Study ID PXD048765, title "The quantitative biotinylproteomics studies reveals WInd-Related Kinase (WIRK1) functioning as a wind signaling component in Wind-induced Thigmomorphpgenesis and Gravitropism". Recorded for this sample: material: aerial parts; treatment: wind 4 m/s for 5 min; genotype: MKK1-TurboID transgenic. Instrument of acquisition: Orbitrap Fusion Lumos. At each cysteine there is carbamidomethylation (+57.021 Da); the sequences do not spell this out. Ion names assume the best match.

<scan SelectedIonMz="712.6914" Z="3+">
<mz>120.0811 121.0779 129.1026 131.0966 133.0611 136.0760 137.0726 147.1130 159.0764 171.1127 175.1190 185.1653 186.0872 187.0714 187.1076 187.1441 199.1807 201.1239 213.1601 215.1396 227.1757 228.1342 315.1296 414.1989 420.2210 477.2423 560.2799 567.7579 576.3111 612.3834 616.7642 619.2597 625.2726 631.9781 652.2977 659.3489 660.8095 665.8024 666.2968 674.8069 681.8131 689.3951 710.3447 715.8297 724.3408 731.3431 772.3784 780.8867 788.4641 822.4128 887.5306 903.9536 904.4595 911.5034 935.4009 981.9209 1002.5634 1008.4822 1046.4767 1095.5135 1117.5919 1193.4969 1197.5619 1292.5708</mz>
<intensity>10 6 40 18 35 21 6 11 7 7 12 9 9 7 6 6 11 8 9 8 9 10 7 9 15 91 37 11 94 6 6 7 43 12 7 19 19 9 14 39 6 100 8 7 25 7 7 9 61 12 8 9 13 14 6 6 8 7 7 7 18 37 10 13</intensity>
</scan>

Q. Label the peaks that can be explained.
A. y1 +R 175.12; y4 +GST 420.22; y5 +G 477.24; y6 +V 576.31; y7 +L 689.40; y8 +V 788.46; y9 +V 887.53; y10 +D 1002.56; y11 +D 1117.59; y13²⁺ +SI 659.35; b2 +DA 187.07; b10²⁺ 567.76; b11²⁺ +D 625.27; b12²⁺ +V 674.81; b13²⁺ +V 724.34; b14²⁺ +L 780.89; b11-NH3²⁺ 616.76; b12-H2O²⁺ 665.80; b12-NH3²⁺ 666.30; b13-NH3²⁺ 715.83; a2 159.08; int. VL-CO 185.17; int. SI 201.12; int. VL 213.16

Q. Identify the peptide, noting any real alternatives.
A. DAKM(ox)DKNSIDDVVLVGGSTR
Estimated confidence: very strong
Other possibilities: none

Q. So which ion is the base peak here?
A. m/z 689.3951 = y7; the last 7 residues (LVGGSTR), charge 1+.

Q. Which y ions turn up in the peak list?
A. y1, y4, y5, y6, y7, y8, y9, y10, y11 and y13.